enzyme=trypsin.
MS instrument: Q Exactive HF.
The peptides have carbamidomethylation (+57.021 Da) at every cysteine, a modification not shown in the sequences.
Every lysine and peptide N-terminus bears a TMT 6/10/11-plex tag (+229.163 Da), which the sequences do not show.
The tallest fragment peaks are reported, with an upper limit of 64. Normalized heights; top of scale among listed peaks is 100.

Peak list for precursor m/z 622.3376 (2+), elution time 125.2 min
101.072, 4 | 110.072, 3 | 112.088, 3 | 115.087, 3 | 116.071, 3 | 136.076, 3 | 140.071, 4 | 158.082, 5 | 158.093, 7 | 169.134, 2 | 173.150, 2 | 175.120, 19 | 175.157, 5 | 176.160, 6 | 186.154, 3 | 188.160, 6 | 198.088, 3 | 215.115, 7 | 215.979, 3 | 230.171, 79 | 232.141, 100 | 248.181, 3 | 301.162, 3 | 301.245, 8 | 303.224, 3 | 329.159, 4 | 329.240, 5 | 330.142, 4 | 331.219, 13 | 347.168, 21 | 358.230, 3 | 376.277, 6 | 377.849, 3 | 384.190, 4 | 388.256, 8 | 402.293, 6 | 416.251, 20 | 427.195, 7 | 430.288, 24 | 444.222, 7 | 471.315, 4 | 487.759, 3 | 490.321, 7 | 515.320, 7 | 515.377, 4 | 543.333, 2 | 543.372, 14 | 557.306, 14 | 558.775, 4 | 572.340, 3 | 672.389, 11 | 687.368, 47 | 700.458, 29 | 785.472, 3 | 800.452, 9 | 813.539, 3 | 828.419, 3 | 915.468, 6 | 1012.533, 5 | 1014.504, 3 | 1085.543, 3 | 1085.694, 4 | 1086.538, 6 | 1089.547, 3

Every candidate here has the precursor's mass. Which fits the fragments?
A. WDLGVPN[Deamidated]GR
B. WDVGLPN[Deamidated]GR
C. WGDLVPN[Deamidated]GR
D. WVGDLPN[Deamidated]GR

Pick D, WVGDLPN[Deamidated]GR. Matched b and y ions stand at 8 for A, 10 for B, 8 for C and 12 for D.

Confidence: firm
Fragment assignments: 175.120 -> y1 | 232.141 -> y2 | 347.168 -> y3 | 444.222 -> y4 | 557.306 -> y5 | 828.419 -> y8 | 416.251 -> b1 | 515.320 -> b2 | 572.340 -> b3 | 687.368 -> b4 | 800.452 -> b5 | 1012.533 -> b7 | 158.093 -> y1-17 | 215.115 -> y2-17 | 329.159 -> y3-18 | 330.142 -> y3-17 | 427.195 -> y4-17 | 388.256 -> a1 | 112.088 -> imm(R-17) | 230.171 -> cleaved tag